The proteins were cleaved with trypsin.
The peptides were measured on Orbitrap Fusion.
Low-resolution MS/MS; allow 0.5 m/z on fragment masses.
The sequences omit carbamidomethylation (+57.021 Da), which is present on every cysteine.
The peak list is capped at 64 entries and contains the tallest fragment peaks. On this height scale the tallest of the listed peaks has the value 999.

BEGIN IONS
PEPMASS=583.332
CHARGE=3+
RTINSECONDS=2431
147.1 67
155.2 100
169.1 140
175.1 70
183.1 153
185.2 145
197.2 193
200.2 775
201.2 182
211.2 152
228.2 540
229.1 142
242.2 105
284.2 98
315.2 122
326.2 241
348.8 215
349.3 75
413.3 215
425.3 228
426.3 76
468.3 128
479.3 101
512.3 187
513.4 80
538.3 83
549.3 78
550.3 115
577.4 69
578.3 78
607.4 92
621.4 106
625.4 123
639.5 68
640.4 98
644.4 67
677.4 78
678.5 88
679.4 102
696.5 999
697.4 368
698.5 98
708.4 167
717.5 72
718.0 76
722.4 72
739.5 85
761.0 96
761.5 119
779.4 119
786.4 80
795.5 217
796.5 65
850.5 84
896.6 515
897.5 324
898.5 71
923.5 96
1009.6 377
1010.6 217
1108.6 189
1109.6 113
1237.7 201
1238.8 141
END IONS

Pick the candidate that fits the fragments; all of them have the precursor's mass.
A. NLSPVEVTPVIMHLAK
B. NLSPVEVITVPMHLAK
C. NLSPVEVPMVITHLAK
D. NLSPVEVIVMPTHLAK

Best fit: B

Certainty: 99%
Identified fragments: 147.1 y1, 468.3 y4, 696.5 y6, 348.8 y6^2+, 795.5 y7, 896.6 y8, 1009.6 y9, 1108.6 y10, 1237.7 y11, 717.5 y13^2+, 761.0 y14^2+, 228.2 b2, 315.2 b3, 640.4 b6, 739.5 b7, 678.5 y6-18, 679.4 y6-17, 708.4 y13-18^2+, 211.2 b2-17, 722.4 b7-17, 200.2 a2 or y2-18, 577.4 precursor-18^3+, 697.4 y6 isotope, 796.5 y7 isotope, 897.5 y8 isotope, 1010.6 y9 isotope, 1109.6 y10 isotope, 1238.8 y11 isotope